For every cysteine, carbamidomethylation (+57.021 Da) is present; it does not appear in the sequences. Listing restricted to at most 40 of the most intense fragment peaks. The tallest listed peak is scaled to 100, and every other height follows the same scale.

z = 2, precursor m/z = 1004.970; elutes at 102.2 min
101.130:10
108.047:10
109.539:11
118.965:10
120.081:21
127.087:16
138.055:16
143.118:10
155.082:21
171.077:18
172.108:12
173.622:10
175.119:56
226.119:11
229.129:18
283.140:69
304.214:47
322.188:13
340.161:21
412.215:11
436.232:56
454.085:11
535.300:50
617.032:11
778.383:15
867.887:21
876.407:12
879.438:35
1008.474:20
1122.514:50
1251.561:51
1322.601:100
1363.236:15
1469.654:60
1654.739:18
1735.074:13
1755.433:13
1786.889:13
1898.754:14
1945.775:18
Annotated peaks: 175.119 -> y1+ +R, 322.188 -> y2+ +F, 436.232 -> y3+ +N, 535.300 -> y4+ +V, 778.383 -> y6+ +NE, 879.438 -> y7+ +T, 1008.474 -> y8+ +E, 1122.514 -> y9+ +N, 1251.561 -> y10+ +E, 1322.601 -> y11+ +A, 1469.654 -> y12+ +F, 1654.739 -> y14+ +GQ, 876.407 -> y15++ +P, 412.215 -> b5+, 867.887 -> y15-NH3++, 127.087 -> GP-CO internal, 155.082 -> GP internal, 283.140 -> PGQ internal, 340.161 -> GPGQ internal, 120.081 -> Imm-F
Ranked matches:
#1 LSGPGQFAENETNEVNFR, 99%
Modified residues: none | Chemical formula: C86H129N25O31 | Theoretical neutral mass: 2007.9286 Da | Matched intensity: 71% | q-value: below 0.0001 | Protein: Elongin-C (ELOC, Q15369) | Location: 46-63 | Neutral mass: 2007.925 Da | Order not fixed by the main ion series: L1-G3, N13-E14

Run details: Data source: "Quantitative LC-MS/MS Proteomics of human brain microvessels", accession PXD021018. Species of origin: Homo sapiens. Recorded for this sample: material: brain microvessels; extract: tryptic peptides (FASP). The digesting enzyme was trypsin. Tandem mass spectra were obtained on Q Exactive HF by means of HCD fragmentation.